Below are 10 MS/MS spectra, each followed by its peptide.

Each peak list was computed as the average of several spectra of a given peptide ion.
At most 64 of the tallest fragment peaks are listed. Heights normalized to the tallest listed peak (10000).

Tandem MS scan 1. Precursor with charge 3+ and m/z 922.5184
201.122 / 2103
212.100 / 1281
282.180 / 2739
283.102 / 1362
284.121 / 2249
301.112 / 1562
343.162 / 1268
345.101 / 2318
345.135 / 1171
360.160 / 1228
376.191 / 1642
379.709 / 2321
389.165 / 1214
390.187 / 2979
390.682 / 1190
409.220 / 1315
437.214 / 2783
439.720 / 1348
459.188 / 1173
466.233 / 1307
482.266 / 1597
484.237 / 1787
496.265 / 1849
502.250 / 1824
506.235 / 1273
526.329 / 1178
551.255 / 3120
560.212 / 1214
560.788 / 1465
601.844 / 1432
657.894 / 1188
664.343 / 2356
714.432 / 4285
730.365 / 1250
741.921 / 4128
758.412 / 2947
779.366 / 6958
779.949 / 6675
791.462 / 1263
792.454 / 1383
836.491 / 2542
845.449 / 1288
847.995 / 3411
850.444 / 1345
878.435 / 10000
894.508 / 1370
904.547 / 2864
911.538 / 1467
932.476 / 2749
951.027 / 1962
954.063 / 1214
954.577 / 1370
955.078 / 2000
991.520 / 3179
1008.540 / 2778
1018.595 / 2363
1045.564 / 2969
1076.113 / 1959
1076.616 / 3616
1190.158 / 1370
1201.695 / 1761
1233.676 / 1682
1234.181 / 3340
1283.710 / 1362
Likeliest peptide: LSVSDLDEVILVGGSTRIPAVQELVR
Estimated confidence: fairly high
Alternatives: none
Formula: C121H209N33O40
Peak assignments: 201.12 (b2) | 282.18 (b3-H2O) | 389.17 (internal-SVSD) | 484.24 (b5-H2O) | 502.25 (b5) | 730.37 (b7) | 741.92 (y14^2) | 791.46 (y15^2) | 848.00 (y16^2) | 894.51 (y8-NH3) | 904.55 (y17^2) | 911.54 (y8) | 954.06 (y18^2) | 954.58 (y18^2 iso1) | 955.08 (y18^2 iso2) | 1018.60 (y19^2) | 1076.11 (y20^2) | 1076.62 (y20^2 iso1) | 1190.16 (b23^2) | 1233.68 (y23^2) | 1234.18 (y23^2 iso1) | 1283.71 (b12)

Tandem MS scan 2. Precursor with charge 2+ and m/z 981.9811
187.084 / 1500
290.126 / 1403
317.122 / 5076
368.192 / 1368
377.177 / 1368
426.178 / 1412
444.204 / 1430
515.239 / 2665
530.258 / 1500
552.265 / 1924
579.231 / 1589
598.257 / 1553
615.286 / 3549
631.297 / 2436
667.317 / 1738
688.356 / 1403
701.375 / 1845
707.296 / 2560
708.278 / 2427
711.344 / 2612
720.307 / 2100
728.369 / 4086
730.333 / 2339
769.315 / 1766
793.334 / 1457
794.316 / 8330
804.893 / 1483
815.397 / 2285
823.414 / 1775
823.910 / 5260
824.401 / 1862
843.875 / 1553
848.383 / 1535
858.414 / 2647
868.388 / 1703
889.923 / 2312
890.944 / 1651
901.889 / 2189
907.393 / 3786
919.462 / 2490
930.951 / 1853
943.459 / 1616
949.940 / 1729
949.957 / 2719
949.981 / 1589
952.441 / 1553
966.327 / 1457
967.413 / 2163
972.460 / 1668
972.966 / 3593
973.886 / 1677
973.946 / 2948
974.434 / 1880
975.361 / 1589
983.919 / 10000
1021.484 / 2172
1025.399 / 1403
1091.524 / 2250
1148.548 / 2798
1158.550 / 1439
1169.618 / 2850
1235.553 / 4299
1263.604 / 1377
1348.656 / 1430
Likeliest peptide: NAMIGGALSGALISGASN(deam)SDR
Estimated confidence: high
Alternatives: none
Formula: C79H135N25O31S
Peak assignments: 317.12 (b3) | 377.18 (y3) | 579.23 (y5) | 598.26 (b7-NH3) | 615.29 (b7) | 707.30 (y7) | 711.34 (b8-NH3) | 728.37 (b8) | 730.33 (y16-NH3^2) | 794.32 (y8) | 815.40 (b9) | 823.91 (y18^2) | 824.40 (y18^2 iso1) | 907.39 (y9) | 943.46 (b11) | 972.97 (precursor-H2O^2) | 1091.52 (y11) | 1148.55 (y12) | 1169.62 (b13) | 1235.55 (y13) | 1348.66 (y14)

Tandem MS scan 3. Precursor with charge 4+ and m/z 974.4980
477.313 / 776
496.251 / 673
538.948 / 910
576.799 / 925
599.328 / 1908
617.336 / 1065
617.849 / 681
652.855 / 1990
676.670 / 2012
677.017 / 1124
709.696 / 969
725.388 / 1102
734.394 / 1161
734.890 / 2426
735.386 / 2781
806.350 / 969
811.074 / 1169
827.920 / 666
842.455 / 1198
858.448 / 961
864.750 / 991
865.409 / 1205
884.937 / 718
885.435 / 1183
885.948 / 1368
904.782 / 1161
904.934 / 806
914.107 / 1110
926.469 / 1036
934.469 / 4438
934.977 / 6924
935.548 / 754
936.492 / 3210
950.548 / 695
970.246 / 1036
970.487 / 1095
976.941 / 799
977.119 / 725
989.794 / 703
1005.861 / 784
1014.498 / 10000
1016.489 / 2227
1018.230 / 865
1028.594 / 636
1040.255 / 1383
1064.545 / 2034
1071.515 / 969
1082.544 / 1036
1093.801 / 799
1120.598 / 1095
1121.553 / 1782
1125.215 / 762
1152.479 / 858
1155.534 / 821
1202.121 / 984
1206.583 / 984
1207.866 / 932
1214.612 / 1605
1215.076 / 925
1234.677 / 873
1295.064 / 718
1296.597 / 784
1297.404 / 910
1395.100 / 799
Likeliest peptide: LHLLTAGDDALLAYWDVPSETPVFSIPAAHQDYIR
Estimated confidence: fairly high
Alternatives: none
Formula: C180H268N44O53
Peak assignments: 477.31 (b4) | 617.34 (b12^2) | 652.86 (b13^2) | 676.67 (y18^3) | 709.70 (y19^3) | 725.39 (b14-H2O^2) | 734.39 (b14^2) | 884.94 (b16^2) | 885.44 (y7-NH3) | 934.47 (b17^2) | 934.98 (b17^2 iso1) | 936.49 (b9) | 970.25 (precursor-NH3^4) | 970.49 (precursor-NH3^4 iso1) | 1014.50 (y18^2) | 1120.60 (b11) | 1121.55 (y20^2) | 1214.61 (y21^2)

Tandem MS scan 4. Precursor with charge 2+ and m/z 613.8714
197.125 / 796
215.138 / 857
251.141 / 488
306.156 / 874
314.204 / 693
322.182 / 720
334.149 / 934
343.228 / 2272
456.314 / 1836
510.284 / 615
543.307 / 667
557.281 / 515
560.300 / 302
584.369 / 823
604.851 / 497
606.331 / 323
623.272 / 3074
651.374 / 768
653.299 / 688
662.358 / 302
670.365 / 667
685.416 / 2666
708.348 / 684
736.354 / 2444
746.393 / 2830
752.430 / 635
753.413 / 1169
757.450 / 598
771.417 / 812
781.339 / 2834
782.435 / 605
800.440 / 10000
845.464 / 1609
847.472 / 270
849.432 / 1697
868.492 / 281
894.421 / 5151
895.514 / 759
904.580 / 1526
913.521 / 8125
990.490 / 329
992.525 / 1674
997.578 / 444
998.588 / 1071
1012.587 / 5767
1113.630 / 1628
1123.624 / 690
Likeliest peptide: LTVLDTQLPVK
Estimated confidence: high
Alternatives: none
Formula: C56H99N13O17
Peak assignments: 197.13 (b2-H2O) | 215.14 (b2) | 314.20 (b3) | 343.23 (y3) | 456.31 (y4) | 584.37 (y5) | 604.85 (precursor-H2O^2) | 685.42 (y6) | 753.41 (b7-H2O) | 771.42 (b7) | 782.44 (y7-H2O) | 800.44 (y7) | 895.51 (y8-H2O) | 913.52 (y8) | 1012.59 (y9) | 1113.63 (y10)

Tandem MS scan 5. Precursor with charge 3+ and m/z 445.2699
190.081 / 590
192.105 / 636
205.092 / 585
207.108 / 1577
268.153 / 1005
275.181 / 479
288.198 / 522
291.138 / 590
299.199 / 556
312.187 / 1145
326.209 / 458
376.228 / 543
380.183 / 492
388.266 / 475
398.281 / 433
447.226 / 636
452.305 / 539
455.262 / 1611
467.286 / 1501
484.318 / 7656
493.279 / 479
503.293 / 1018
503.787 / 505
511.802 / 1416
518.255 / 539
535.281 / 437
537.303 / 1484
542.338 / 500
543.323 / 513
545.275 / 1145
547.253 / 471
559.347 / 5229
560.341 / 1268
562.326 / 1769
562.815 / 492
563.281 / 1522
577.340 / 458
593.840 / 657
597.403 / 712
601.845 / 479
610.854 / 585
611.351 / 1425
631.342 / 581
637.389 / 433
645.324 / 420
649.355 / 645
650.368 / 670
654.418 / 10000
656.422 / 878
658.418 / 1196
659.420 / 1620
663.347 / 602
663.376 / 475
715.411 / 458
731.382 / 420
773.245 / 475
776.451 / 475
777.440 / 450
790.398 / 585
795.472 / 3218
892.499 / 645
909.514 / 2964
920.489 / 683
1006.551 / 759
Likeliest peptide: LPTINHVLASIR
Estimated confidence: high
Alternatives: none
Formula: C60H104N18O16
Peak assignments: 288.20 (y2) | 312.19 (b3) | 455.26 (y8^2) | 503.29 (y9-NH3^2) | 503.79 (y9-NH3^2 iso1) | 511.80 (y9^2) | 559.35 (y5) | 560.34 (y5 iso1) | 562.33 (y10^2) | 563.28 (internal-PTINH) | 601.85 (y11-H2O^2) | 610.85 (y11^2) | 658.42 (y6) | 795.47 (y7) | 892.50 (y8-NH3) | 909.51 (y8)

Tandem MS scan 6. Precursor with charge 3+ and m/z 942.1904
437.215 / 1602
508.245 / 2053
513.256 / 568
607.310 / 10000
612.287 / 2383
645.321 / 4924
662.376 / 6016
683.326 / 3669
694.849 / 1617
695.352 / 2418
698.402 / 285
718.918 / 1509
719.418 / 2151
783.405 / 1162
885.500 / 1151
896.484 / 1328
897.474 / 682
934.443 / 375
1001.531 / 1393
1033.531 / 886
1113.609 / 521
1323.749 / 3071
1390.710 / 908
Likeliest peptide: PNPGAAVPETVGQAVIPLIN(deam)GLQDIIAR
Estimated confidence: fairly high
Alternatives: none
Formula: C126H210N34O39
Peak assignments: 437.22 (b5) | 508.25 (b6) | 607.31 (b7) | 612.29 (internal-PETVGQ) | 662.38 (y12^2) | 718.92 (y13^2) | 719.42 (y13^2 iso1) | 885.50 (y8) | 934.44 (b10) | 1033.53 (b11) | 1113.61 (y10) | 1323.75 (y12)

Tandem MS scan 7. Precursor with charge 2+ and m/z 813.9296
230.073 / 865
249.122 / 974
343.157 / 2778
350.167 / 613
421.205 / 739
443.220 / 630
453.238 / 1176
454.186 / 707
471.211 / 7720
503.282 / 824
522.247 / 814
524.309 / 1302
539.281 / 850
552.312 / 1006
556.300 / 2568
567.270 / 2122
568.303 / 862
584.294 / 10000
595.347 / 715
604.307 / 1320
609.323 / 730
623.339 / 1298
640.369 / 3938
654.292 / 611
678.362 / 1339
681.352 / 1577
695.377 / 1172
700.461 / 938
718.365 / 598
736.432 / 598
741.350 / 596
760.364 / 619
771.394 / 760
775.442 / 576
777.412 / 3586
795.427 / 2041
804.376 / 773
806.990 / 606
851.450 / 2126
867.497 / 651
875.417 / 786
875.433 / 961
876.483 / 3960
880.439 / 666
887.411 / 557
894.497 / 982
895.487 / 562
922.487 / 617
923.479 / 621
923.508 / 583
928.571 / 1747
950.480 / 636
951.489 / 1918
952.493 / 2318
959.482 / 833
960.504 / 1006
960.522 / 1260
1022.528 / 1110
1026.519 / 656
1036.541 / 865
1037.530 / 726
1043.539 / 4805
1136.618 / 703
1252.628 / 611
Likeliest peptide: NDIQIPGLANVAATVM
Estimated confidence: high
Alternatives: none
Formula: C70H119N19O23S
Peak assignments: 230.07 (b2) | 249.12 (y2) | 343.16 (b3) | 350.17 (y3) | 421.21 (y4) | 443.22 (a4) | 453.24 (internal-PGLAN) | 454.19 (b4-NH3) | 471.21 (b4) | 552.31 (internal-PGLANV) | 556.30 (a5) | 567.27 (b5-NH3) | 584.29 (b5) | 681.35 (b6) | 851.45 (b8) | 894.50 (a9) | 895.49 (a9 iso1) | 922.49 (b9) | 923.48 (b9 iso1) | 1026.52 (y11-NH3) | 1036.54 (b10) | 1037.53 (b10 iso1) | 1043.54 (y11)

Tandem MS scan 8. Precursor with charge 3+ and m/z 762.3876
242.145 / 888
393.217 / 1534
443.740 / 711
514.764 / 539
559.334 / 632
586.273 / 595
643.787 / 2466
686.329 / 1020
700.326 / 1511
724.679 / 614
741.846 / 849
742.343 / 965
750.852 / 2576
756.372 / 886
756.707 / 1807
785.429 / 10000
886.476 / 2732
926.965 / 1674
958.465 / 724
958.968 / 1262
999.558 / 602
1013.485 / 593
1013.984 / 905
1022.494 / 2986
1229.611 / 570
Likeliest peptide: LQQYC(cam)HLLDDLTPELLEGK
Estimated confidence: fairly high
Alternatives: none
Formula: C101H161N25O33S
Peak assignments: 242.15 (b2) | 393.22 (y7^2) | 443.74 (y8^2) | 559.33 (y5) | 586.27 (b9^2) | 643.79 (b10^2) | 700.33 (b11^2) | 724.68 (y18^3) | 741.85 (b12-H2O^2) | 742.34 (b12-NH3^2) | 750.85 (b12^2) | 756.37 (precursor-H2O^3) | 756.71 (precursor-NH3^3) | 785.43 (y7) | 886.48 (y8) | 958.47 (y16^2) | 958.97 (y16^2 iso1) | 999.56 (y9) | 1013.49 (y17-H2O^2) | 1013.98 (y17-NH3^2) | 1022.49 (y17^2) | 1229.61 (y11)

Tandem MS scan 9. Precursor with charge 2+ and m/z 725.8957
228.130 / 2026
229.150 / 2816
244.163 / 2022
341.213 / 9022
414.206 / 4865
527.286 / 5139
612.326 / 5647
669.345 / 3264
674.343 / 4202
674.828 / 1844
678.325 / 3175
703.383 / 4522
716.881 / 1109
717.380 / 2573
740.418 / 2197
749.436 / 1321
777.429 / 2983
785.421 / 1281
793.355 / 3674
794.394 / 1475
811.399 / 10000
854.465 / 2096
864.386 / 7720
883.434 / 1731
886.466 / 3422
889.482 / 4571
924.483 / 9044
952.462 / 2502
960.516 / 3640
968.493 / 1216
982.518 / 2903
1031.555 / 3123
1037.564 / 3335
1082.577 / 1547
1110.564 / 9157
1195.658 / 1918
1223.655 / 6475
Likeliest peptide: LNWLLHFGEPPK
Estimated confidence: high
Alternatives: none
Formula: C71H103N17O16
Peak assignments: 228.13 (b2) | 244.16 (y2) | 341.21 (y3) | 414.21 (b3) | 527.29 (b4) | 612.33 (y10^2) | 669.35 (y11^2) | 674.34 (y6) | 716.88 (precursor-H2O^2) | 717.38 (precursor-NH3^2) | 749.44 (a6) | 777.43 (b6) | 811.40 (y7) | 924.48 (b7) | 1037.56 (y9) | 1082.58 (a9) | 1110.56 (b9) | 1223.66 (y10)

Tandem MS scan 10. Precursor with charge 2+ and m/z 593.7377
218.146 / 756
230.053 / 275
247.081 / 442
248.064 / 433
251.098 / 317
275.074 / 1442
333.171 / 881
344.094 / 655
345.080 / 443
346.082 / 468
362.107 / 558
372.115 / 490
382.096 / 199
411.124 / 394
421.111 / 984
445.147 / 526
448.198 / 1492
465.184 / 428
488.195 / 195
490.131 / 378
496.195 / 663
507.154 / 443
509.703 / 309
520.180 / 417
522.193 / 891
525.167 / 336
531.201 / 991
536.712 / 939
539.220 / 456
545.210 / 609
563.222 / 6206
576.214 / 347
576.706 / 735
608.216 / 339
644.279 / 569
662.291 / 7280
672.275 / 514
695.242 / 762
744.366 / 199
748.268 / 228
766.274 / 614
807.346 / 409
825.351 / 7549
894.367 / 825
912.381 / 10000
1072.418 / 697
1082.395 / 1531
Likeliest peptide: NC(cam)SYVDDDAK
Estimated confidence: high
Alternatives: none
Formula: C47H71N13O21S
Peak assignments: 218.15 (y2) | 230.05 (internal-C(cam)S-H2O) | 247.08 (a2) | 248.06 (internal-C(cam)S) | 251.10 (internal-SY) | 275.07 (b2) | 333.17 (y3) | 344.09 (b3-H2O) | 345.08 (b3-NH3) | 346.08 (internal-DDD) | 362.11 (b3) | 411.12 (internal-C(cam)SY) | 445.15 (internal-VDDD) | 448.20 (y4) | 465.18 (internal-SYVD) | 507.15 (b4-H2O) | 525.17 (b4) | 536.71 (y9^2) | 545.21 (y5-H2O) | 563.22 (y5) | 644.28 (y6-H2O) | 662.29 (y6) | 807.35 (y7-H2O) | 825.35 (y7) | 894.37 (y8-H2O) | 912.38 (y8) | 1072.42 (y9)

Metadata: Species sampled: Zea mays. Precursor fragmentation: CID.